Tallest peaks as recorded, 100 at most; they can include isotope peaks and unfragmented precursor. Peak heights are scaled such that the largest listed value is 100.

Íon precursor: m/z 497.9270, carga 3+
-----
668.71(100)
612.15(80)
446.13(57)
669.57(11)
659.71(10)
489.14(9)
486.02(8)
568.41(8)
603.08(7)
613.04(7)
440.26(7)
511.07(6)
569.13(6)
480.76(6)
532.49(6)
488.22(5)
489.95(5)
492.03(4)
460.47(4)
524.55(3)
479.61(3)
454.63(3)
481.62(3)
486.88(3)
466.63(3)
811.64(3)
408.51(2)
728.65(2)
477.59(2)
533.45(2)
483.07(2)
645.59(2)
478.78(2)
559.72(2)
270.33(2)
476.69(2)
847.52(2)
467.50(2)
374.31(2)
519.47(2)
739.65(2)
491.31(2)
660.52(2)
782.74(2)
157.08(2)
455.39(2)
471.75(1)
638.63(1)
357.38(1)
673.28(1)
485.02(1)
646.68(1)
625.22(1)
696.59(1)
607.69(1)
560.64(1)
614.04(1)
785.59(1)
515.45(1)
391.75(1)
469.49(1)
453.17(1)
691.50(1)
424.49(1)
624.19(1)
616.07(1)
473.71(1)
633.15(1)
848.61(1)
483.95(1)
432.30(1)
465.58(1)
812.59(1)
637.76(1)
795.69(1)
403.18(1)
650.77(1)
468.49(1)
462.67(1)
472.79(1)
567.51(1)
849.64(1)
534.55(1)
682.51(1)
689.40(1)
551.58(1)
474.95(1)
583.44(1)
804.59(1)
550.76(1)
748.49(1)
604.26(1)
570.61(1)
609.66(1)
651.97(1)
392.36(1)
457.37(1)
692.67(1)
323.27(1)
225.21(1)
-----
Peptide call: GVISDTHHLSAGAAR - firm, 99%
Chemical formula: C62H102N22O21
Precursor mass error: +0.1 ppm
Intensity explained: 61%
Backbone bonds with an ion: 7 of 14
Residues the ladder does not order: G1-V2, H7-L9, A11-R15
Interpreted peaks:
460.47 y9²⁺
511.07 y10²⁺
568.41 y11²⁺
612.15 y12²⁺
668.71 y13²⁺
446.13 y13³⁺
270.33 b3
480.76 b9²⁺
524.55 b10²⁺
659.71 b14²⁺ or y13-H2O²⁺

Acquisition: The analysed material came from Selaginella moellendorffii. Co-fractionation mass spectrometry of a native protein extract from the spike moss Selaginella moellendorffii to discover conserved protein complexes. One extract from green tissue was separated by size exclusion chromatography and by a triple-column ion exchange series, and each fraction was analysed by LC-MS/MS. Experimental condition: run type: fraction series; material: green tissue; extract: native protein extract, size exclusion chromatography; fraction: SEC fraction 20. Digested with trypsin. Acquisition instrument: Orbitrap Fusion Lumos. Fragment masses are of low resolution, good to about 0.5 m/z.